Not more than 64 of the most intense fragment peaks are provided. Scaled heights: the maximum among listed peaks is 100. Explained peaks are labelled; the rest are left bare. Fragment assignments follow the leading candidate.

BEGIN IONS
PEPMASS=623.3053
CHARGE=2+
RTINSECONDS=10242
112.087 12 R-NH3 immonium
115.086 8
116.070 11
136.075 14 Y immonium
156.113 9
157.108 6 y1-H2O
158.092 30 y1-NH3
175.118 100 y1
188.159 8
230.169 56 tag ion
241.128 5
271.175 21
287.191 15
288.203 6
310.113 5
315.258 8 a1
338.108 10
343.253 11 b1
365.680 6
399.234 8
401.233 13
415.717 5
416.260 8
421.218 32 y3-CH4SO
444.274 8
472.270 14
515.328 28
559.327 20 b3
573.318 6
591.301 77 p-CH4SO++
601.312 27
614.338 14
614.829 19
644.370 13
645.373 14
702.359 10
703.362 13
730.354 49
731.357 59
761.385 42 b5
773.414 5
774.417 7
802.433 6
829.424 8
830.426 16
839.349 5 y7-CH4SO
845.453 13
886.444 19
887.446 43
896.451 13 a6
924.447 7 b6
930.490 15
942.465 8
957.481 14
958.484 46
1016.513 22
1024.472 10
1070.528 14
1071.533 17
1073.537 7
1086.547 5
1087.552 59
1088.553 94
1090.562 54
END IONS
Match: [TMT6plex]-LTDSDYM[Oxidation]R
ID confidence: very high, 98%
Mods: a TMT 6/10/11-plex tag on the N-terminus and oxidation on M7
Formula: C49[13C]4H85N12[15N]O19S
Share of listed intensity explained: 33%
Protein: AAA+ ATPase domain-containing protein (CHLRE_02g107050v5, A0A2K3E2P7)
Residues: 3144-3151
Organism: Chlamydomonas reinhardtii
Measured neutral mass: 1244.596 Da
Residues whose order the peaks leave open: T2-D3, S4-D5
Likely also present: [TMT6plex]-GNAEEVGALR [z=2] - y2 288.203, b2 401.233, y4 416.260, b3 472.270, y5 515.328, b4 601.312, y6 644.370, b5 730.354, y7 773.414, b6 829.424, b7 886.444, b8 957.481

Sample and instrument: Taxon: Chlamydomonas reinhardtii. The peptides result from digestion with trypsin. The fragments were produced by HCD.